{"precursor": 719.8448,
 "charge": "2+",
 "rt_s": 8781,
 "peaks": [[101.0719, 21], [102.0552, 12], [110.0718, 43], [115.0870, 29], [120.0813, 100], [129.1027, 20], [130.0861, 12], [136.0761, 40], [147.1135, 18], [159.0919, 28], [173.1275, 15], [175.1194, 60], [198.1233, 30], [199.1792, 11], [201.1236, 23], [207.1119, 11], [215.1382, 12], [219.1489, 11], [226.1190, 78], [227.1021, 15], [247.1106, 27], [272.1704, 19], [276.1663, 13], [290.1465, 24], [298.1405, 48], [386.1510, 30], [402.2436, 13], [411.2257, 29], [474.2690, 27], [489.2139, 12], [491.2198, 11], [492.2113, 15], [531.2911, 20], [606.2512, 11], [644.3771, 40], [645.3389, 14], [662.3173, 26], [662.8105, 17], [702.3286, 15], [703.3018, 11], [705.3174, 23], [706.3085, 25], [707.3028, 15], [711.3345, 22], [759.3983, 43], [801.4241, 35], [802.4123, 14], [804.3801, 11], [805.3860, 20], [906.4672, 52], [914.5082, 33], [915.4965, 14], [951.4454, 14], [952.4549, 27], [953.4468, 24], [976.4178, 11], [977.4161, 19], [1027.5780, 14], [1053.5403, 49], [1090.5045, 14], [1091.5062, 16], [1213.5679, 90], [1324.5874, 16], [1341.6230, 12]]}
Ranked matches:
- PQC[+57.0215]FFDIEINR (0.99)
PTMs: carbamidomethylation on C3
Chemical formula: C64H95N17O19S
Species: Gallus gallus
Observed mass: 1437.675 Da
Residues whose order the peaks leave open: I9-N10
What each peak is:
120.0813 imm(F)
1213.5679 y9
226.1190 b2
175.1194 y1
906.4672 y7
1053.5403 y8
759.3983 y6
644.3771 y5
386.1510 b3
198.1233 a2
662.3173 y10-H2O++
711.3345 precursor-NH3++
101.0719 imm(Q)
531.2911 y4
662.8105 y10-NH3++
1324.5874 y10-NH3
402.2436 y3
102.0552 imm(E)
1341.6230 y10

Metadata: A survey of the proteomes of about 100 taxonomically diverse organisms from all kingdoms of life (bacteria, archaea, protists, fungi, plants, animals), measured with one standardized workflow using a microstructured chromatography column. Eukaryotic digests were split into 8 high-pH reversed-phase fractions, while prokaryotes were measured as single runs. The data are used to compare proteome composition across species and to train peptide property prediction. Conditions of this sample: organism: Gallus gallus; fraction: high-pH fraction 7. Proteins were proteolysed with trypsin. How were the spectra acquired? On Q Exactive, using HCD.